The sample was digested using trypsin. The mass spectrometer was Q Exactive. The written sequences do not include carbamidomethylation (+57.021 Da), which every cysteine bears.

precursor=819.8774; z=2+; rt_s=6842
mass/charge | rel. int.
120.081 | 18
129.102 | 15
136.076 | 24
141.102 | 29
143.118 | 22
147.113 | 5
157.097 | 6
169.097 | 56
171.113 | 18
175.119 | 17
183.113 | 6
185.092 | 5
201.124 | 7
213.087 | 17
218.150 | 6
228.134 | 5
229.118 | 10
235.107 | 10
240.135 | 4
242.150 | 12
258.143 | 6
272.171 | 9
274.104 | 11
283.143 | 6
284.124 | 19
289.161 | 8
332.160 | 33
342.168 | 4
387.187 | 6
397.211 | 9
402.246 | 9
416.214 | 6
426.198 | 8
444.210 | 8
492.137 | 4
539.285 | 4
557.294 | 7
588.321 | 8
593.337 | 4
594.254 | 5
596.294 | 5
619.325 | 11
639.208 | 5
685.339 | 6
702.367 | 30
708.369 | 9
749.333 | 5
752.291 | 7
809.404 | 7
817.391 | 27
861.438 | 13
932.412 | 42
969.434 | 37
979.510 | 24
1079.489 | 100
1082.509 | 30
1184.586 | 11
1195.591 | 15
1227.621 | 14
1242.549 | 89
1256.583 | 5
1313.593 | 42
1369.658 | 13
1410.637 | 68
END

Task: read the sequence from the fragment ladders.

With m/z 819.8774 and charge 2+, the precursor has a neutral mass of 1637.740 Da.

The y series is read from the C-terminus and starts from water plus a proton (19.018):
y1 175.119: +156.101 = R
y2 289.161: +114.042 = N
y3 402.246: +113.085 = L/I
y4 588.321: +186.075 = W
y5 702.367: +114.046 = N
y6 817.391: +115.024 = D
y7 932.412: +115.021 = D
y8 1079.489: +147.077 = F
y9 1242.549: +163.060 = Y
y10 1313.593: +71.044 = A
y11 1410.637: +97.044 = P
Remainder from the last y ion to MH+: 228.11 = possibly D + L/I, or E + V, or M + P (order not shown)

Beginning at a proton (1.007), read the b ions from the N-terminus:
b2 229.118: +228.111 = possibly D + L/I, or E + V, or M + P (order not shown)
b4 397.211: +168.093 = possibly A + P (order not shown)

From these steps alone: [228.111 Da]PAYFDDNWLNR. Mass does not tell L from I, so L stands for either.

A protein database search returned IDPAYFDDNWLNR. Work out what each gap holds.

228.111: ID, 228.111 by calculation
The whole peptide comes to 1637.747 Da, against 1637.740 measured.

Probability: 0.99
Annotated peaks:
175.119 y1
289.161 y2
402.246 y3
588.321 y4
702.367 y5
817.391 y6
932.412 y7
1079.489 y8
1242.549 y9
1313.593 y10
1410.637 y11
229.118 b2
397.211 b4
685.339 y5-NH3
201.124 a2
141.102 int. PA-CO
169.097 int. PA
185.092 int. DP-CO
213.087 int. DP
228.134 int. LN
235.107 int. AY
284.124 int. DPA
332.160 int. PAY
594.254 int. PAYFD
120.081 F immonium
136.076 Y immonium